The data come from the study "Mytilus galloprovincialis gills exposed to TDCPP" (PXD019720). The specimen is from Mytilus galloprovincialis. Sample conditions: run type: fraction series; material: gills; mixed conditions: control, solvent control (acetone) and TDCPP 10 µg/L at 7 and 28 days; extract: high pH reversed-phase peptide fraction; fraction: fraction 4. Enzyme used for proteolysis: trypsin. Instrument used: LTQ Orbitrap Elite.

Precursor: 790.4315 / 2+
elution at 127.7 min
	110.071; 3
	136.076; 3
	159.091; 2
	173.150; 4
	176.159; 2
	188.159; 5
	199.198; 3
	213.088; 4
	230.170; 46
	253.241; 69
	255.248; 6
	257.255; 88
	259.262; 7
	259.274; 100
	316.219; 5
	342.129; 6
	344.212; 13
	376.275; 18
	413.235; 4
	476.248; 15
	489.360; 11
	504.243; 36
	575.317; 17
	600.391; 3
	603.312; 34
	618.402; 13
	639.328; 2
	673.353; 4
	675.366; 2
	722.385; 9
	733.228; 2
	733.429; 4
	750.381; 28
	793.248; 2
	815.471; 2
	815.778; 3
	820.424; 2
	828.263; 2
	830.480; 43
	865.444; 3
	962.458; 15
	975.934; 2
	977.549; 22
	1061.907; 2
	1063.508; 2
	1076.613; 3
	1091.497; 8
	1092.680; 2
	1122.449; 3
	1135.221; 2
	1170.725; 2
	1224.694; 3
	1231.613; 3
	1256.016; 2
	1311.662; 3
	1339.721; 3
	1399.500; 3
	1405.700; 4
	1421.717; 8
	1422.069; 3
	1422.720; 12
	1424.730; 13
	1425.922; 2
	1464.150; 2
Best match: [TMT6plex]-NC[Carbamidomethyl]VFPDELK[TMT6plex]
Confidence: 99%
Modifications: a TMT 6/10/11-plex tag on the N-terminus, carbamidomethylation on C2 and a TMT 6/10/11-plex tag on K9; Chemical formula: C65[13C]8H116N14[15N]2O20S; Explained intensity: 47%; From protein: Alpha-galactosidase (MGAL_10B030164, A0A8B6FIB0); Precursor neutral mass: 1578.848 Da; Specificity: one end was not made by the enzyme
Labelled peaks:
	110.071; 3 [unknown]
	136.076; 3 [unknown]
	159.091; 2 [unknown]
	173.150; 4 [unknown]
	176.159; 2 [unknown]
	188.159; 5 [unknown]
	199.198; 3 [unknown]
	213.088; 4 [unknown]
	230.170; 46 [tag ion]
	253.241; 69 [unknown]
	255.248; 6 [unknown]
	257.255; 88 [unknown]
	259.262; 7 [unknown]
	259.274; 100 [unknown]
	316.219; 5 [a(1)]
	342.129; 6 [PDE internal]
	344.212; 13 [b(1)]
	376.275; 18 [y(1)]
	413.235; 4 [unknown]
	476.248; 15 [a(2)]
	489.360; 11 [y(2)]
	504.243; 36 [b(2)]
	575.317; 17 [a(3)]
	600.391; 3 [y(3)-H2O]
	603.312; 34 [b(3)]
	618.402; 13 [y(3)]
	639.328; 2 [unknown]
	673.353; 4 [unknown]
	675.366; 2 [unknown]
	722.385; 9 [a(4)]
	733.228; 2 [unknown]
	733.429; 4 [y(4)]
	750.381; 28 [b(4)]
	793.248; 2 [unknown]
	815.471; 2 [unknown]
	815.778; 3 [unknown]
	820.424; 2 [unknown]
	828.263; 2 [unknown]
	830.480; 43 [y(5)]
	865.444; 3 [unknown]
	962.458; 15 [b(6)]
	975.934; 2 [unknown]
	977.549; 22 [y(6)]
	1061.907; 2 [unknown]
	1063.508; 2 [a(7)]
	1076.613; 3 [y(7)]
	1091.497; 8 [b(7)]
	1092.680; 2 [unknown]
	1122.449; 3 [unknown]
	1135.221; 2 [unknown]
	1170.725; 2 [unknown]
	1224.694; 3 [unknown]
	1231.613; 3 [unknown]
	1256.016; 2 [unknown]
	1311.662; 3 [unknown]
	1339.721; 3 [unknown]
	1399.500; 3 [unknown]
	1405.700; 4 [unknown]
	1421.717; 8 [unknown]
	1422.069; 3 [unknown]
	1422.720; 12 [unknown]
	1424.730; 13 [unknown]
	1425.922; 2 [unknown]
	1464.150; 2 [unknown]